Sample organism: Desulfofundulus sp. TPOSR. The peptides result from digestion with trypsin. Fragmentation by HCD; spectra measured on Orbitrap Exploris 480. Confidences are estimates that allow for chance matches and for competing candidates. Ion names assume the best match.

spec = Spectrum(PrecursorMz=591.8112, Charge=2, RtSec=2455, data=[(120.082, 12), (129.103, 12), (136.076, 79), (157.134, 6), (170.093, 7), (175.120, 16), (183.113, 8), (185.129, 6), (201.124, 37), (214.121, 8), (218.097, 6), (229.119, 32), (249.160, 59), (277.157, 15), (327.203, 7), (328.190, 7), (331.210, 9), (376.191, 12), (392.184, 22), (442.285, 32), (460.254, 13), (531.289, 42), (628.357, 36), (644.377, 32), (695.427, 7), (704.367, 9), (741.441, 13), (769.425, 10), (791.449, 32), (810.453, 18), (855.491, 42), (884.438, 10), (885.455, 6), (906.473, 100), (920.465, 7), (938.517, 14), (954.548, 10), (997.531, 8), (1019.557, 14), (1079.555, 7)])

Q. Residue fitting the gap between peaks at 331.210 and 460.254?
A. With a residue mass of 129.043, glutamate (E) matches the gap of 129.044.

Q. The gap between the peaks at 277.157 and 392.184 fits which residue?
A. Spacing 115.027 -> aspartate (D), residue mass 115.027.

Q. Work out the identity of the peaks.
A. 175.120 y1 +R, 331.210 y3 +VG, 460.254 y4 +E, 531.289 y5 +A, 644.377 y6 +L, 791.449 y7 +F, 906.473 y8 +D, 1019.557 y9 +L, 277.157 b2 +YL, 392.184 b3 +D, 249.160 a2, 157.134 LA-CO internal, 185.129 LA internal, 201.124 LD-CO internal, 229.119 LD internal, 376.191 LDF internal, 120.082 Imm-F, 136.076 Imm-Y

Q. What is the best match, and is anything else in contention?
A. YLDFLAEVGR
Confidence in the match: 0.90

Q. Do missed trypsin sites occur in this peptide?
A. Count: 0.